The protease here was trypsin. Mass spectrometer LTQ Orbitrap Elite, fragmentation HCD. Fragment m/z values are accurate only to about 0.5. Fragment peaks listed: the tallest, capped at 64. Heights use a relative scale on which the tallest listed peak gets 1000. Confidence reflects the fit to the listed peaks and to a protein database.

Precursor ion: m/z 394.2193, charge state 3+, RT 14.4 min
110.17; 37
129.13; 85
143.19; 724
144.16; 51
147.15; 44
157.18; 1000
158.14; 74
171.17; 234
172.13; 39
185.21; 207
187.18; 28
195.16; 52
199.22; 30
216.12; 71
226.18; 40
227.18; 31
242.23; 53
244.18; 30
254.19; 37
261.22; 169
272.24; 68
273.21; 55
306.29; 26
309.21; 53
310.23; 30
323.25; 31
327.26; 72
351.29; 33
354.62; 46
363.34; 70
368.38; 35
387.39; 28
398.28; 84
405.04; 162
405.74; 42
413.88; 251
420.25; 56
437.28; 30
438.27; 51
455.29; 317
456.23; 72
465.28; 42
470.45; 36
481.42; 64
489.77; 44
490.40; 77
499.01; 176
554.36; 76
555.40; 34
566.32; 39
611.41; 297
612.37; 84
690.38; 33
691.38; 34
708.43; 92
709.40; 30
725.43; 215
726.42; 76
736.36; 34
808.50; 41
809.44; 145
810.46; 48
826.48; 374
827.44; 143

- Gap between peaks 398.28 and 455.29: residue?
  Spacing 57.01 -> glycine (G), residue mass 57.02.

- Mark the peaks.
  [(147.15, "y1 +K"), (261.22, "y2 +N"), (398.28, "y3 +H"), (455.29, "y4 +G"), (554.36, "y5 +V"), (611.41, "y6 +G"), (306.29, "y6++"), (725.43, "y7 +N"), (363.34, "y7++"), (826.48, "y8 +T"), (413.88, "y8++"), (470.45, "y9++ +I"), (499.01, "y10++ +G"), (185.21, "b2 +AL"), (242.23, "b3 +G"), (129.13, "y1-H2O"), (244.18, "y2-NH3"), (437.28, "y4-H2O"), (809.44, "y8-NH3"), (157.18, "a2"), (708.43, "b8-H2O or y7-NH3"), (110.17, "imm H"), (612.37, "y6 M+1"), (810.46, "y8-NH3 M+1"), (827.44, "y8 M+1")]

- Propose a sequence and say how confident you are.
  ALGITNGVGHNK
Confidence in the match: 99%